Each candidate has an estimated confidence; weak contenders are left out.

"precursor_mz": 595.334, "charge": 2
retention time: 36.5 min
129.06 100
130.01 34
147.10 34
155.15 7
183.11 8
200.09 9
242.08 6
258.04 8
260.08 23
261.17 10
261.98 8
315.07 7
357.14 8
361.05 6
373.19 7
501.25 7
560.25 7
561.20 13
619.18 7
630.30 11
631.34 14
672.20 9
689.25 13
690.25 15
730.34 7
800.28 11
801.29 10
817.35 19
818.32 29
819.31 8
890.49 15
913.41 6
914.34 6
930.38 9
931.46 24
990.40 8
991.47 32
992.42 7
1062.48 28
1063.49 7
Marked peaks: 147.10 y1; 260.08 y2; 373.19 y3; 501.25 y4; 630.30 y5; 990.40 y8; 200.09 b2; 560.25 b5; 689.25 b6; 817.35 b7; 930.38 b8; 129.06 y1-H2O; 242.08 y2-H2O; 183.11 b2-NH3; 672.20 b6-NH3; 800.28 b7-NH3; 913.41 b8-NH3
Likeliest peptide: KATC[Carbamidomethyl]VEQILK
Confidence in the match: very strong
Mods: carbamidomethylation on C4
Chemical formula: C51H92N14O16S
Explained intensity: 48%
Backbone bonds with an ion: 6 of 9
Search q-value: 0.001
Observed mass: 1188.653 Da
Stretches of unproven order: K1-A2, T3-V5

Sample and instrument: Digestion enzyme: trypsin. Fragmentation type: HCD. Fragment tolerance: 0.5 m/z.